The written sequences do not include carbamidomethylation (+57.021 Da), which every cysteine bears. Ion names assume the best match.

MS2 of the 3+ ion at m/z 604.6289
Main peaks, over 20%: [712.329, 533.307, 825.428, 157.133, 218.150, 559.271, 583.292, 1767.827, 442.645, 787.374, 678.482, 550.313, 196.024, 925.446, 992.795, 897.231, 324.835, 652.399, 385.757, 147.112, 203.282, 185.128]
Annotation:
- y1, 147.11
- y2, 218.15
- b5, 559.27
- y5, 583.29
- y6, 712.33
- b7, 787.37
- y7, 825.43
Assignment: KTEAELDAELEAYMAK
Confidence: 90%
Other candidates: nothing close
Modifications: none | Calculated monoisotopic mass: 1810.8659 Da | Error: -0.6 ppm | Explained intensity: 41% | Backbone bonds with an ion: 7 of 15 | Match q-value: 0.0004 | Protein match: Chromatin target of PRMT1 protein C-terminal domain-containing protein (aly-3, Q21559) | Protein positions: 222-237 | Organism: Caenorhabditis elegans

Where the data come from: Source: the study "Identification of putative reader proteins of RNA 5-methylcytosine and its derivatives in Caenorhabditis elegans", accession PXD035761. organism=Caenorhabditis elegans. Sample details: material: whole worm lysate, RNA bait pulldown; time: gravid adult; medium: NGM plates with E. coli HB101. The protein sample was treated with trypsin for digestion. Spectra from Q Exactive. Note that fragments of known charge are reported as if singly charged.